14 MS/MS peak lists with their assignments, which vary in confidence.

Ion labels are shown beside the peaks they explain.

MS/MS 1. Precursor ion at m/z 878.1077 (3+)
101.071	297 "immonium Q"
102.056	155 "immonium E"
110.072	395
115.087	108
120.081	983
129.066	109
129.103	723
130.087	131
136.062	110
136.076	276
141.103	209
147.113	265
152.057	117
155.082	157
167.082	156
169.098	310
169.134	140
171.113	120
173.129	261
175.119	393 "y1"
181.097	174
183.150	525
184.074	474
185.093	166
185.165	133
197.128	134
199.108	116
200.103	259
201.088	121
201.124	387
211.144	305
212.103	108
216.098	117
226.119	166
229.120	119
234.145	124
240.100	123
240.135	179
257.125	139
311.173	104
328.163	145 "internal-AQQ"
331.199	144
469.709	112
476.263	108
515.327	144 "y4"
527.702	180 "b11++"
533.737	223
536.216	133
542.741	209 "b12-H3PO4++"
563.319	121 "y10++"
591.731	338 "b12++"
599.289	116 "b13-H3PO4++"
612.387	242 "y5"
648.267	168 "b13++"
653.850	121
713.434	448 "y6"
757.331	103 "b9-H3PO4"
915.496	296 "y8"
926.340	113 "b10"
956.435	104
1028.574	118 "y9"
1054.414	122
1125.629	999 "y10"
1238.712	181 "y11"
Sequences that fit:
1) GGGRGS(+79.97)SSEAQQIVLPLSDTPIINR | 40%
2) GGGRGSS(+79.97)SEAQQIVLPLSDTPIINR | 30%
3) GGGRGSSS(+79.97)EAQQIVLPLSDTPIINR | 25%
Taxon: Neurospora crassa

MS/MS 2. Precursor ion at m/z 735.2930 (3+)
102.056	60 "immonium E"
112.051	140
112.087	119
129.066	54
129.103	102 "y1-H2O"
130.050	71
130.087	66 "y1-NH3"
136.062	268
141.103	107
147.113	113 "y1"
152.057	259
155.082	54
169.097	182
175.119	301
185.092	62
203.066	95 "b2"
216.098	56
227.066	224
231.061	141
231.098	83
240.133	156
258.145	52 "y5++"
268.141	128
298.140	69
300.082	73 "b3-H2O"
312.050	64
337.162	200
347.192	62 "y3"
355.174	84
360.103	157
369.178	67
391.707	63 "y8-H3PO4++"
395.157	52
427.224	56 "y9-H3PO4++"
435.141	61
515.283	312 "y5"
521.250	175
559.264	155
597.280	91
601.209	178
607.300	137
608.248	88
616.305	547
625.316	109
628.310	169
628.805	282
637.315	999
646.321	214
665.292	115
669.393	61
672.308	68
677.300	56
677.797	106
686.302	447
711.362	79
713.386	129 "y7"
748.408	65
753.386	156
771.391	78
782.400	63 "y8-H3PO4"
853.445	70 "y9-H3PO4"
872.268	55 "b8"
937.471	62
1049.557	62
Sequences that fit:
1) SDDS(+79.97)TTNAPAAAAAS(+79.97)PTPAAEK | 35%
2) SDDSTT(+79.97)NAPAAAAAS(+79.97)PTPAAEK | 20%
3) SDDST(+79.97)TNAPAAAAAS(+79.97)PTPAAEK | 20%
4) S(+79.97)DDSTTNAPAAAAAS(+79.97)PTPAAEK | 10%
Taxon: Neurospora crassa

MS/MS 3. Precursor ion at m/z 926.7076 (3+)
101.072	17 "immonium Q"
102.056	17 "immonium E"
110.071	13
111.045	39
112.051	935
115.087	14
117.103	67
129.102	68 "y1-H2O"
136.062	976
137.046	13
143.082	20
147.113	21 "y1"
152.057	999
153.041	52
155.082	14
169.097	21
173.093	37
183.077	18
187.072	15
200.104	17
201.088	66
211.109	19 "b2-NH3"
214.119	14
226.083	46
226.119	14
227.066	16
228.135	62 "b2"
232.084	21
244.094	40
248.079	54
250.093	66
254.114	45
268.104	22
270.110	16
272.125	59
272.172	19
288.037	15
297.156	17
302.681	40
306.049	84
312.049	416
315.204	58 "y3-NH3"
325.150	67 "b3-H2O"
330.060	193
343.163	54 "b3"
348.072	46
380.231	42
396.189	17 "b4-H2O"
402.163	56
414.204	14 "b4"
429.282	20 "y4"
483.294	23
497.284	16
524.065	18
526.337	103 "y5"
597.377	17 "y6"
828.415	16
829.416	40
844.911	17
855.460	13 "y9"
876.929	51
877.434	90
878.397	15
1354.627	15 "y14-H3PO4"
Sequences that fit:
1) VQDAEATETVS(+79.97)DADDT(+79.97)DSGNAPPGKK | 20%
2) VQDAEAT(+79.97)ETVSDADDT(+79.97)DSGNAPPGKK | 20%
3) VQDAEATET(+79.97)VSDADDT(+79.97)DSGNAPPGKK | 15%
4) VQDAEATETVS(+79.97)DADDTDS(+79.97)GNAPPGKK | 5%
5) something unlisted | 40%

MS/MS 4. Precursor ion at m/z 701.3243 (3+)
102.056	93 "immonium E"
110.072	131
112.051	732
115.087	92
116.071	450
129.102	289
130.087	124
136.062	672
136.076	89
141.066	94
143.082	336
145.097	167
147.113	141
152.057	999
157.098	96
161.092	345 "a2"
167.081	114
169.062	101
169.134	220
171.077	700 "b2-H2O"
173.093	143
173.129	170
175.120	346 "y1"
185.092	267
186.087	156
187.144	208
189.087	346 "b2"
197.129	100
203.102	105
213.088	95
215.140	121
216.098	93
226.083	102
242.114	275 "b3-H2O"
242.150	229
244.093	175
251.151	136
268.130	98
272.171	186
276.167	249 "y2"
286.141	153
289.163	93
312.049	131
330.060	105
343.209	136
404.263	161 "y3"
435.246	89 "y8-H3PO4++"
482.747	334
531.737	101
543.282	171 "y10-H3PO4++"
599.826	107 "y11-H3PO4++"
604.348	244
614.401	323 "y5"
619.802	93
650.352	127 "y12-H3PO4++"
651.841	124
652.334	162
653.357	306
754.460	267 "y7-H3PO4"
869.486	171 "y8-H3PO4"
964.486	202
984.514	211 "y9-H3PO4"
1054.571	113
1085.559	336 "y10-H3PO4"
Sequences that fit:
1) STANETTTLTDDAS(+79.97)PIKTR | 99%
Taxon: Neurospora crassa

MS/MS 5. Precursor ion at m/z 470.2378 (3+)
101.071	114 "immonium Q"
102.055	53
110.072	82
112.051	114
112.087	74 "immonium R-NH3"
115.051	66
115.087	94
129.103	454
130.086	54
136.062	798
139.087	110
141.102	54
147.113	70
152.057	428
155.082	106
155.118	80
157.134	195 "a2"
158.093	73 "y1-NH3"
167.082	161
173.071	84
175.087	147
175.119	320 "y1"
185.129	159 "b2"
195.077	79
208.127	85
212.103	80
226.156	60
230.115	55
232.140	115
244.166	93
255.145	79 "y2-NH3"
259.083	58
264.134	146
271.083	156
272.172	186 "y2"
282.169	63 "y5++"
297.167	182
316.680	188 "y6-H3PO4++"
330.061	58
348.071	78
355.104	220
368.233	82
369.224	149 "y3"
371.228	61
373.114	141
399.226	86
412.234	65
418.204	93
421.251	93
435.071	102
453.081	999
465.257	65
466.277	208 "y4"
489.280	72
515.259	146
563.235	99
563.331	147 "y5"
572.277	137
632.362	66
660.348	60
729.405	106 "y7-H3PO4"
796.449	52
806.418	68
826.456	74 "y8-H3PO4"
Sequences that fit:
1) LAATQPPS(+79.97)PPPPR | 99%
Taxon: Neurospora crassa

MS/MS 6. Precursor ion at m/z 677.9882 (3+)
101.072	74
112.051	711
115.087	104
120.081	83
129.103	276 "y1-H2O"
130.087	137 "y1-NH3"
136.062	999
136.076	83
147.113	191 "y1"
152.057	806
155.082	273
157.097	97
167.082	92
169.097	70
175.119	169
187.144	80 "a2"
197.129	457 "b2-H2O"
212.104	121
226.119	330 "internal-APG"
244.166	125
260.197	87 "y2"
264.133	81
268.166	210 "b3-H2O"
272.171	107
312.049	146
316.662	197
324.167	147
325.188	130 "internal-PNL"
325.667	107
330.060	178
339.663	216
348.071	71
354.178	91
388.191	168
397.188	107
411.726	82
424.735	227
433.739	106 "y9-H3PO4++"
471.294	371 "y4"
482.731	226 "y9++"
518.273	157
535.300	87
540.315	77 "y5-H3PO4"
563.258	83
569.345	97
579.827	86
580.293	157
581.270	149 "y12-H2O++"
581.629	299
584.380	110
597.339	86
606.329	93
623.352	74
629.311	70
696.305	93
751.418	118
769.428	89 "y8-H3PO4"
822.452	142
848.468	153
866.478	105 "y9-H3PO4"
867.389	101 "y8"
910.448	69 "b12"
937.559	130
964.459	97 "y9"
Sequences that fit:
1) LTAPGAGNGGGGASPGATS(+79.97)PNLK | 85%
2) something unlisted | 15%
Taxon: Neurospora crassa

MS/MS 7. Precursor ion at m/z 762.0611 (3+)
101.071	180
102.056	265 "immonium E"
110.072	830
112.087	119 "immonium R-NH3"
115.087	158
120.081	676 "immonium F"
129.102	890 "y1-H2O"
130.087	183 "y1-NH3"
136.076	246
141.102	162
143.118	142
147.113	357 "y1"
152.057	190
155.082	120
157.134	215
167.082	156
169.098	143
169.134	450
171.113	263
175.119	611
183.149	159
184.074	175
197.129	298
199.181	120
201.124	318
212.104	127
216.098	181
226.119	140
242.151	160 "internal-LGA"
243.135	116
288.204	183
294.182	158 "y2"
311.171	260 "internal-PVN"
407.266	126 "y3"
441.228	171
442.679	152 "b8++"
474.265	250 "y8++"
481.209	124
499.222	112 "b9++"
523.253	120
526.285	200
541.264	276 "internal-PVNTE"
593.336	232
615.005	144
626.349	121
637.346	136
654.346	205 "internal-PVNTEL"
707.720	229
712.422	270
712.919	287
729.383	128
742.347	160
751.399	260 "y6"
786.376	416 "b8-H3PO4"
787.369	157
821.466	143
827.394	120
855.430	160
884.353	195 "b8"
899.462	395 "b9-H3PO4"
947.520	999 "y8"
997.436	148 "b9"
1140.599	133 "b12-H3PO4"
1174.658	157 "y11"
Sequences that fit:
1) TS(+79.97)RGTTAELLGAVPVNTELFK | 30%
2) TSRGT(+79.97)TAELLGAVPVNTELFK | 25%
3) T(+79.97)SRGTTAELLGAVPVNTELFK | 20%
4) TSRGTT(+79.97)AELLGAVPVNTELFK | 20%
Taxon: Neurospora crassa

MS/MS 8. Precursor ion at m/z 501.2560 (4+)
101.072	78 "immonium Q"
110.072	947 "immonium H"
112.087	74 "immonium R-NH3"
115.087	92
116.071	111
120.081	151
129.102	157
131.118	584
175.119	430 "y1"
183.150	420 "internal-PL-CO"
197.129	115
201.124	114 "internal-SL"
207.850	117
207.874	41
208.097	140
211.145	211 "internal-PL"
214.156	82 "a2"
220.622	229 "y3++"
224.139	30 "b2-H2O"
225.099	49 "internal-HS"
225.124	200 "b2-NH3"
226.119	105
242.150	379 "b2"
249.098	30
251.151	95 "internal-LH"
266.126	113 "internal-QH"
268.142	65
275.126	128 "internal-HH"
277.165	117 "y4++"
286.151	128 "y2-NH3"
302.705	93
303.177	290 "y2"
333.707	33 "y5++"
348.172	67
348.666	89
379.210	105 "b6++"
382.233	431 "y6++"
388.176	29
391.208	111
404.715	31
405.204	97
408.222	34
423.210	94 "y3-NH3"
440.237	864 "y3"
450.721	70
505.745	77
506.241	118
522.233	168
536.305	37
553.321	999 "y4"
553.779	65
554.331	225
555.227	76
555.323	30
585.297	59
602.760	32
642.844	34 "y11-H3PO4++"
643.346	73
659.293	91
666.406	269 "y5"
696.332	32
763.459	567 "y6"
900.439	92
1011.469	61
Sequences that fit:
1) LQLQHHSLS(+79.97)DPLLHQR | 55%
2) LQLQHHS(+79.97)LSDPLLHQR | 40%
Taxon: Neurospora crassa

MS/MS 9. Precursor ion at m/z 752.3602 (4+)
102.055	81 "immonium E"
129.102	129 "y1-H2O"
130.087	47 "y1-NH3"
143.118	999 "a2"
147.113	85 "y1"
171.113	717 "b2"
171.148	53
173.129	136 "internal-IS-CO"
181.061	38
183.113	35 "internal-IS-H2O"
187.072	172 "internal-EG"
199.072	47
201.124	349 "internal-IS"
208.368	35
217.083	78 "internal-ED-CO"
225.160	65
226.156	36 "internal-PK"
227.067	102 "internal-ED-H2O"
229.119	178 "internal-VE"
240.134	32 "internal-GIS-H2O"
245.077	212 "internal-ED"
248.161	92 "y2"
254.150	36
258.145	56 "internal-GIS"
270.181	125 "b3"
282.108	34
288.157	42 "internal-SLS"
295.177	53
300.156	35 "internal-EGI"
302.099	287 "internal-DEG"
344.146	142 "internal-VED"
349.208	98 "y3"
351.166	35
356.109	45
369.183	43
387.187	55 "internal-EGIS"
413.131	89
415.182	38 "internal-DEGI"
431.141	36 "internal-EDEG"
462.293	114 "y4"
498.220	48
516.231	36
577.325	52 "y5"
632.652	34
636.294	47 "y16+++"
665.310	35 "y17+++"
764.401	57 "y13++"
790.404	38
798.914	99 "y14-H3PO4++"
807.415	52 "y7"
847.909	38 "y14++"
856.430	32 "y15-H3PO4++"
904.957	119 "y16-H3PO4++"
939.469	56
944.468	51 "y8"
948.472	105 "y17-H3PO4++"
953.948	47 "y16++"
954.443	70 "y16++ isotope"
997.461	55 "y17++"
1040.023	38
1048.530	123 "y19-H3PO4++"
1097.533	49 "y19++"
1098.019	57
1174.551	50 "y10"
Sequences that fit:
1) AVVEDEGISLSPDS(+79.97)PKKTEHTEDLTTK | 99%
Taxon: Neurospora crassa

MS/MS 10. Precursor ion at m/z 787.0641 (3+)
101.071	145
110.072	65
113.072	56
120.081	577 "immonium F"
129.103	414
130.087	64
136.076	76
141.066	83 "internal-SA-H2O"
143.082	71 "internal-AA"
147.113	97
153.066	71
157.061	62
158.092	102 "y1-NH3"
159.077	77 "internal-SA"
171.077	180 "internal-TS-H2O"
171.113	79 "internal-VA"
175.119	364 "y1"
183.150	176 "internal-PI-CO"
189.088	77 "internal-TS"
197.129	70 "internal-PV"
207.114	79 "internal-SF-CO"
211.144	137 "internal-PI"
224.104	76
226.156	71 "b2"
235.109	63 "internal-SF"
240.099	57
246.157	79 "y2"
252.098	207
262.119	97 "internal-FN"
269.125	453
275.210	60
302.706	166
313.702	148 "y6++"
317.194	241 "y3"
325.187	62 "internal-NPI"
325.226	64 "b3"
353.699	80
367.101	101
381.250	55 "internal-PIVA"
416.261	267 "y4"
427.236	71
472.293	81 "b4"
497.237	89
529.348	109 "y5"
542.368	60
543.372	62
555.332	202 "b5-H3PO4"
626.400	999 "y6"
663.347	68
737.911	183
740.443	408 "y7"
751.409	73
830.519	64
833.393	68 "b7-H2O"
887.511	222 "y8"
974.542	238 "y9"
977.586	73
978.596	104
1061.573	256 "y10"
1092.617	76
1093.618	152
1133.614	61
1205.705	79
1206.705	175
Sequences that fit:
1) KPVFT(+79.97)PTTSTSASSFNPIVAAR | 75%
2) KPVFTPTTSTS(+79.97)ASSFNPIVAAR | 5%
3) something unlisted | 20%
Taxon: Neurospora crassa

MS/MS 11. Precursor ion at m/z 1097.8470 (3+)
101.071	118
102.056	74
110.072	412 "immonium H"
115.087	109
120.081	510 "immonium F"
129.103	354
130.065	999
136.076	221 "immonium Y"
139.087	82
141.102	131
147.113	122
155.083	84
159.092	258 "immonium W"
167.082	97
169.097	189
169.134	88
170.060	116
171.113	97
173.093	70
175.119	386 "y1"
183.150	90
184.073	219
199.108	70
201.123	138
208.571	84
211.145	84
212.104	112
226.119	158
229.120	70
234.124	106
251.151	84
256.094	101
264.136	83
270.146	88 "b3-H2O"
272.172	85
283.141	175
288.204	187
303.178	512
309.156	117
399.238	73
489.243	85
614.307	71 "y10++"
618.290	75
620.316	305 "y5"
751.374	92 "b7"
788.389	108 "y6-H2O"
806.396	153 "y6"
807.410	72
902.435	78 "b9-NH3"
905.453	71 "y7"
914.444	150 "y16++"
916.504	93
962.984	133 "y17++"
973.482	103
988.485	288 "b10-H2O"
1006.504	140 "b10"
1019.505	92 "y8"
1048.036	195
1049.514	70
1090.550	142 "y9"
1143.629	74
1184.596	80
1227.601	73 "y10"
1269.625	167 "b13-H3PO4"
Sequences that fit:
1) SSLYGSRPASPPS(+79.97)PPPVGSYHANVWPFSNR | 70%
2) SSLYGSRPAS(+79.97)PPSPPPVGSYHANVWPFSNR | 15%
Taxon: Neurospora crassa

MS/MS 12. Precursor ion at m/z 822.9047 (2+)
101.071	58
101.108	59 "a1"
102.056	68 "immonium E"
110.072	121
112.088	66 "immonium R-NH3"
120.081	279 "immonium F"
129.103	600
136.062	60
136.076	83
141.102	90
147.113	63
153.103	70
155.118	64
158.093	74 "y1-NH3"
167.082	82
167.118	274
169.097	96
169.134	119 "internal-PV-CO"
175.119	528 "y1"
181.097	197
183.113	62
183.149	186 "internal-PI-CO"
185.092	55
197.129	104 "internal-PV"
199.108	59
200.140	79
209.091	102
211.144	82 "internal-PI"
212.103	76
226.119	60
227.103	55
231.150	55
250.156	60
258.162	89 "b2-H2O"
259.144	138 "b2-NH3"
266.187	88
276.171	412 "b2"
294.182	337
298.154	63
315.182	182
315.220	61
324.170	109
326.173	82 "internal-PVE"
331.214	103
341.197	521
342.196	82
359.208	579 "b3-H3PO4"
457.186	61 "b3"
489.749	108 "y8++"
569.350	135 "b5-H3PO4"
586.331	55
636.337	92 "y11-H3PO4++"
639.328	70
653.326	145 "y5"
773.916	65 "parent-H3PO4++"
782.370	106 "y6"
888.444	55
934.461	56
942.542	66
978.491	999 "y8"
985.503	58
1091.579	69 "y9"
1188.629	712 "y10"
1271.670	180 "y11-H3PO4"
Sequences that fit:
1) KFT(+79.97)PIPVETTFER | 99%
Taxon: Neurospora crassa

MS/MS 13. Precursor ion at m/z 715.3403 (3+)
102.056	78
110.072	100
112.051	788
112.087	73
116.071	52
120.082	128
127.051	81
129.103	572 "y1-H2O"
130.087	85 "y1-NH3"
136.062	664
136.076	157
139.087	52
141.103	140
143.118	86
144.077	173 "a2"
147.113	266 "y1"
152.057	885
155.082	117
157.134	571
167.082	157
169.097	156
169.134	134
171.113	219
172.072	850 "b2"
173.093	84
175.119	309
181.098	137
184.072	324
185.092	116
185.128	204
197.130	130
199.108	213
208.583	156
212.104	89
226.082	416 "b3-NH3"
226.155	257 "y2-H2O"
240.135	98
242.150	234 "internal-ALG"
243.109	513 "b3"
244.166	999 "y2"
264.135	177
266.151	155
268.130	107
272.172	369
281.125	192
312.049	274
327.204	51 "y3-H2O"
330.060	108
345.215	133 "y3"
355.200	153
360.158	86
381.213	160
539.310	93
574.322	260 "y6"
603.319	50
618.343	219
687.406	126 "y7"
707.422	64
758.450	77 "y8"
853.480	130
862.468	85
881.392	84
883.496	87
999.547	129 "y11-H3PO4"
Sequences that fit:
1) NGAPTIS(+79.97)PTKSAT(+79.97)ALGATTPK | 35%
2) NGAPTIS(+79.97)PTKS(+79.97)ATALGATTPK | 30%
3) NGAPTISPT(+79.97)KSAT(+79.97)ALGATTPK | 5%
4) NGAPT(+79.97)ISPTKSAT(+79.97)ALGATTPK | 5%
5) something unlisted | 25%

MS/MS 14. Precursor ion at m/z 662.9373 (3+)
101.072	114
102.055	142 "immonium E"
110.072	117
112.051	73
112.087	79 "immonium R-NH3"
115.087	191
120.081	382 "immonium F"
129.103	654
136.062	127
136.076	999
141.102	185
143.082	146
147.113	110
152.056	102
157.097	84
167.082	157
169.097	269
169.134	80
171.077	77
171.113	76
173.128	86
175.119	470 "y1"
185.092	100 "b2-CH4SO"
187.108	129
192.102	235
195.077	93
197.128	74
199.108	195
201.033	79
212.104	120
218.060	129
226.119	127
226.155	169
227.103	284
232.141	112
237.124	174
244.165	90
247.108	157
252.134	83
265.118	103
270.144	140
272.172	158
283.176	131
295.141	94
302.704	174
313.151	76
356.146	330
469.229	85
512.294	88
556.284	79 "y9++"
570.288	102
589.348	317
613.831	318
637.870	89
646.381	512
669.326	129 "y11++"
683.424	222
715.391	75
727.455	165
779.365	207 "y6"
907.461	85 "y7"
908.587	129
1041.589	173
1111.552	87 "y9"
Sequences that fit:
1) M(+15.99)TM(+15.99)SS(+79.97)PEGFKDENVFR | 50%
2) M(+15.99)TM(+15.99)S(+79.97)SPEGFKDENVFR | 20%
3) M(+15.99)T(+79.97)M(+15.99)SSPEGFKDENVFR | 15%
Taxon: Neurospora crassa

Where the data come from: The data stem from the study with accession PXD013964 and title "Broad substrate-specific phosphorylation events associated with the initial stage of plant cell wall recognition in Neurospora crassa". In terms of species, the sample is from Neurospora crassa. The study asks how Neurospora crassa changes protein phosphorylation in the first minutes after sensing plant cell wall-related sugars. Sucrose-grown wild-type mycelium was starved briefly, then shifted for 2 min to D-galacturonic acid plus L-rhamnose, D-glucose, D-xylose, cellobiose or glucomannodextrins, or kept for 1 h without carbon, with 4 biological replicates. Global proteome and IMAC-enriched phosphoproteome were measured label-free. Enzymatic digestion was performed using trypsin. The instrument was Q Exactive.